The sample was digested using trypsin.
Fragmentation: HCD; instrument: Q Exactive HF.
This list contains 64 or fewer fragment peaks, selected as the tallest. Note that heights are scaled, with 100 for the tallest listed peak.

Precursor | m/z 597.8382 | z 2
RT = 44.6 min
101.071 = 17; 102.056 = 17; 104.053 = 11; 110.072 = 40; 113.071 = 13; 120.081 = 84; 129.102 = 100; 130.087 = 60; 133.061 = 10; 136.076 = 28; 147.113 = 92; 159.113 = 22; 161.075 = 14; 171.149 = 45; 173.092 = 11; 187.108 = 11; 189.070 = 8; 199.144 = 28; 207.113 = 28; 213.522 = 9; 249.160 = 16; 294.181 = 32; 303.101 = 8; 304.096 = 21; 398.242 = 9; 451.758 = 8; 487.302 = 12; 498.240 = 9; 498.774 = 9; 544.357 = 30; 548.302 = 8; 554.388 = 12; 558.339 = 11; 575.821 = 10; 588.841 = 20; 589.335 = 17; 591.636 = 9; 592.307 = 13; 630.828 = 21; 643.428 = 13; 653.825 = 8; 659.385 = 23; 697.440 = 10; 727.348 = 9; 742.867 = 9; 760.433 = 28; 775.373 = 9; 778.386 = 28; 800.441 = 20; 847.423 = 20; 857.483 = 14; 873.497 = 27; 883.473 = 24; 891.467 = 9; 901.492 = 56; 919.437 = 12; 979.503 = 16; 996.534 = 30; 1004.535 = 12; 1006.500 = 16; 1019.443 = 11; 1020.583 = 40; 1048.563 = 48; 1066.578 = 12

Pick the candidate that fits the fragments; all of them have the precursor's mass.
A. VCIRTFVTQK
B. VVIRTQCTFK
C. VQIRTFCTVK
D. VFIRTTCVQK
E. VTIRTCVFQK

B = VVIRTQCTFK. Count the b and y ions that match: 3 for A, 12 for B, 3 for C, 3 for D and 3 for E.

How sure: 99%
Marked peaks: y1 = 147.113 | y2 = 294.181 | y4 = 498.240 | y6 = 727.348 | y8 = 996.534 | y8^2 = 498.774 | y9^2 = 548.302 | b2 = 199.144 | b6 = 697.440 | b7 = 800.441 | b8 = 901.492 | b9 = 1048.563 | y1-18 = 129.102 | y1-17 = 130.087 | y8-17 = 979.503 | b8-18 = 883.473 | a2 = 171.149 | a8 = 873.497 | precursor-18^2 = 588.841 | imm Q = 101.071 | imm F = 120.081